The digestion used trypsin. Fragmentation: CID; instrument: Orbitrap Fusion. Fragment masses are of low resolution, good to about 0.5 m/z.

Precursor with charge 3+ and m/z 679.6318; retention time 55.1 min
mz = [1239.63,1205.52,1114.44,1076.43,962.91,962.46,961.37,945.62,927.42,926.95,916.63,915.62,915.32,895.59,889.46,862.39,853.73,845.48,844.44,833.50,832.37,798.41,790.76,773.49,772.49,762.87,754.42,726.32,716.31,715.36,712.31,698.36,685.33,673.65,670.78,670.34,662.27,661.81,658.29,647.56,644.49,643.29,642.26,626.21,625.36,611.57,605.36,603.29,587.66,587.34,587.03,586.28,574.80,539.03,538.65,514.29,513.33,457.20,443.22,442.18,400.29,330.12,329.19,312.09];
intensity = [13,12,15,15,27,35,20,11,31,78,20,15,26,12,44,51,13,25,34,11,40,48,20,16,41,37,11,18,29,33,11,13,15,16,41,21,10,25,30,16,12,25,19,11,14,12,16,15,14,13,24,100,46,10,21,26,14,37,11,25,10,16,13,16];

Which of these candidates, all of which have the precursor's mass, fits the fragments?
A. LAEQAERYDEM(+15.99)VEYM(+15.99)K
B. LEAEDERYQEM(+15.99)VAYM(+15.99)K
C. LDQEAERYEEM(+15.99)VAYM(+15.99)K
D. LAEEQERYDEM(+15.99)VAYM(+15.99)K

LAEQAERYDEM(+15.99)VEYM(+15.99)K, candidate A. Matching the b and y ions to the spectrum gives 22 for A, 6 for B, 4 for C and 7 for D.

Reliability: 99%
What each peak is: b4 = 442.18; y3 = 457.20; b5 = 513.33; y8^2 or b9^2 = 538.65; y4 = 586.28; b10^2 = 603.29; b6 or y15^3 = 642.26; parent-H2O^3 = 673.65; y5 = 685.33; y10^2 = 698.36; b12^2 = 726.32; y11^2 = 762.87; b13^2 = 790.76; b7 or y12^2 = 798.41; y6 = 832.37; y6 13C = 833.50; y13^2 = 862.39; y14^2 = 926.95; y7 = 961.37; y15^2 = 962.46; y8 or b9 = 1076.43; b10 = 1205.52; y9 = 1239.63